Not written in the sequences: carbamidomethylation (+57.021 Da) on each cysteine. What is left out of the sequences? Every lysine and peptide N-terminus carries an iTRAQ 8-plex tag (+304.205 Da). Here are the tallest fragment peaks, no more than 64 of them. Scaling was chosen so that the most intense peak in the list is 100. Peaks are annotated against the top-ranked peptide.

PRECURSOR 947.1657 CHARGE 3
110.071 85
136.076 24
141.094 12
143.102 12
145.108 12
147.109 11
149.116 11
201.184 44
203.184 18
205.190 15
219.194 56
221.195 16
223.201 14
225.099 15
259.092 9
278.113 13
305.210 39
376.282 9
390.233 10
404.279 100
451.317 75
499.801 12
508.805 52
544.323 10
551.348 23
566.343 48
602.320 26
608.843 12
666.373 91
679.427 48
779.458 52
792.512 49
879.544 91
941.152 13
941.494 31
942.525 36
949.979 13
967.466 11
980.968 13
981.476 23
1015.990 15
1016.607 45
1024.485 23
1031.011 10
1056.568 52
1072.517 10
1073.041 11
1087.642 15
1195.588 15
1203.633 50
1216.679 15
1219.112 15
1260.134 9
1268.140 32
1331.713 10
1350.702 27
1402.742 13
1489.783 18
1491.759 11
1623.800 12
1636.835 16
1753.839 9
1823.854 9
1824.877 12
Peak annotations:
451.317: y1
566.343: y2
679.427: y3
792.512: y4
879.544: y5
1016.607: y6
508.805: y6²⁺
1087.642: y7
544.323: y7²⁺
1216.679: y8
608.843: y8²⁺
1331.713: y9
1402.742: y10
1489.783: y11
1636.835: y12
1031.011: y15²⁺
404.279: b1
551.348: b2
666.373: b3
779.458: b4
942.525: b5
1056.568: b6
1203.633: b7
1350.702: b8
1623.800: b11
980.968: b14²⁺
1024.485: b15²⁺
499.801: y6-H2O²⁺
1072.517: b16-NH3²⁺
376.282: a1
941.152: parent-H2O³⁺
941.494: parent-NH3³⁺
225.099: internal-HS
278.113: internal-YN
110.071: imm H
136.076: imm Y
305.210: cleaved tag
981.476: b14²⁺+i
Best candidate: VFDIYNFFSADEAHSLIDK
Probability: 99%
Mods: only the fixed ones | Chemical formula: C118[13C]14H195N29[15N]2O38 | Monoisotopic mass: 2838.4690 Da | Share of listed intensity explained: 75% | Cleavages seen: 18 of 18 | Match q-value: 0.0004 | Taxon: Phaeodactylum tricornutum | Precursor neutral mass: 2838.475 Da | Order not fixed by the main ion series: none

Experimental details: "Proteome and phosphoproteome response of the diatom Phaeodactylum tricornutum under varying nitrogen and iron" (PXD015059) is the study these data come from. The biological source of the sample is Phaeodactylum tricornutum. Conditions of this sample: material: cells. Proteins were proteolysed with trypsin. Run on LTQ Orbitrap Velos.